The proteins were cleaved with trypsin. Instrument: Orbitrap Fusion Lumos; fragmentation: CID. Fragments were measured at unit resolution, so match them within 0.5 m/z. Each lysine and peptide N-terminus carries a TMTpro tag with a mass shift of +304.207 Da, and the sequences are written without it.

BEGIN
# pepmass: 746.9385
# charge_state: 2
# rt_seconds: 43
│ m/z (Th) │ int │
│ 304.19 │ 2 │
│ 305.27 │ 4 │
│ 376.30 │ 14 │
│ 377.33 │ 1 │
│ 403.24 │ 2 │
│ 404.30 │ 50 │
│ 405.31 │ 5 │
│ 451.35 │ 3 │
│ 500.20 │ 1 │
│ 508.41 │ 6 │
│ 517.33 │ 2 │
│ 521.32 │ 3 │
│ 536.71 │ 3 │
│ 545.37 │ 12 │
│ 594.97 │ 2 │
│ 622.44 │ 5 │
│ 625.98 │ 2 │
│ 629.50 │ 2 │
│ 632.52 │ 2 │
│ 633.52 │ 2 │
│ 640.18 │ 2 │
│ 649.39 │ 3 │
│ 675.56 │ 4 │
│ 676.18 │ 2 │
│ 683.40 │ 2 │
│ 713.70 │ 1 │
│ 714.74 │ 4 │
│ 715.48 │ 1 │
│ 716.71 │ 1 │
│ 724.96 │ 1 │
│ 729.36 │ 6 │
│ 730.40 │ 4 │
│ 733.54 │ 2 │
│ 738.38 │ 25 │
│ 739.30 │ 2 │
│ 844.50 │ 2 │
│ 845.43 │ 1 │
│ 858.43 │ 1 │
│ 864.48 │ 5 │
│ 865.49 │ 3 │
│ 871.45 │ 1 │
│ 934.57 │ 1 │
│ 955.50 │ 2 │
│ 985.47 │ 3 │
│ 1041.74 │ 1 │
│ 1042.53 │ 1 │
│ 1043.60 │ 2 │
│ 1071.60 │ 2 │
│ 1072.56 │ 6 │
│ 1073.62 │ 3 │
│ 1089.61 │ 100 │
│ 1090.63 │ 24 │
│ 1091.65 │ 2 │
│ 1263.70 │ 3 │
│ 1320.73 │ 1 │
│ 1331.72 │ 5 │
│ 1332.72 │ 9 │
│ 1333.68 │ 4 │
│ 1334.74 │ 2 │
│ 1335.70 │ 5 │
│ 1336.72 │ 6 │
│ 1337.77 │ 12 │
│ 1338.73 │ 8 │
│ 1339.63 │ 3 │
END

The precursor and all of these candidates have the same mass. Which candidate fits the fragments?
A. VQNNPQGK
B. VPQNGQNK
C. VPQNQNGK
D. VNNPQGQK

C = VPQNQNGK. In terms of matched b and y ions, the counts are 8 for A, 7 for B, 11 for C and 7 for D.

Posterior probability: 95%
Labelled peaks: [(451.35, "y1 +K"), (508.41, "y2 +G"), (622.44, "y3 +N"), (864.48, "y5 +NQ"), (1089.61, "y7 +PQ"), (545.37, "y7 2+"), (404.30, "b1 +V"), (629.50, "b3 +PQ"), (985.47, "b6 +NQN"), (1042.53, "b7 +G"), (1072.56, "y7-NH3"), (376.30, "a1"), (405.31, "b1 isotope"), (865.49, "y5 isotope"), (1073.62, "y7-NH3 isotope"), (1090.63, "y7 isotope")]